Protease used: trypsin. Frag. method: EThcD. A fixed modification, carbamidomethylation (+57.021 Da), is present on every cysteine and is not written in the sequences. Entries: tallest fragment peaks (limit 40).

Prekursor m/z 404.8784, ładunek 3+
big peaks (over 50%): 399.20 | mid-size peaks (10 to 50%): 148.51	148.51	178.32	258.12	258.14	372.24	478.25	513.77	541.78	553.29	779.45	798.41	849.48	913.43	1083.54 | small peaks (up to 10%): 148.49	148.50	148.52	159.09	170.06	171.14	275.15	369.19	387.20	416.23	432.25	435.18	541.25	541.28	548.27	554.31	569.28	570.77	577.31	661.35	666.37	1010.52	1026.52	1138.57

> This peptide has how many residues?
The peptide has 10 residues.

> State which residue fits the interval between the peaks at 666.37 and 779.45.
A gap of 113.08 fits leucine or isoleucine (L/I), residue mass 113.08.

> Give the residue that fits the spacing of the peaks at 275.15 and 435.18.
Gap: 160.03 | Match: cysteine (C) with carbamidomethylation | Residue mass: 160.03

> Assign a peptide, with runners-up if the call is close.
1) WACLLHDLGK 0.99

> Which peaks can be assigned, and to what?
432.25 is y4, 478.25 is y8(2+), 513.77 is y9(2+), 416.23 is z4, 553.29 is z5, 666.37 is z6, 779.45 is z7, 1010.52 is z9, 258.12 is b2, 275.15 is c2, 435.18 is c3, 548.27 is c4, 661.35 is c5, 798.41 is c6, 913.43 is c7, 1026.52 is c8, 1083.54 is c9, 399.20 is precursor-NH3(3+), 387.20 is internal-CLL, 159.09 is W immonium

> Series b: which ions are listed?
b2.

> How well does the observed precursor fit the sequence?
Theoretical m/z = 404.8780, thus error = +1.0 ppm.

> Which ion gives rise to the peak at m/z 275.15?
You are looking at c2 at m/z 275.15, which corresponds to the first 2 residues (WA), charge 1+.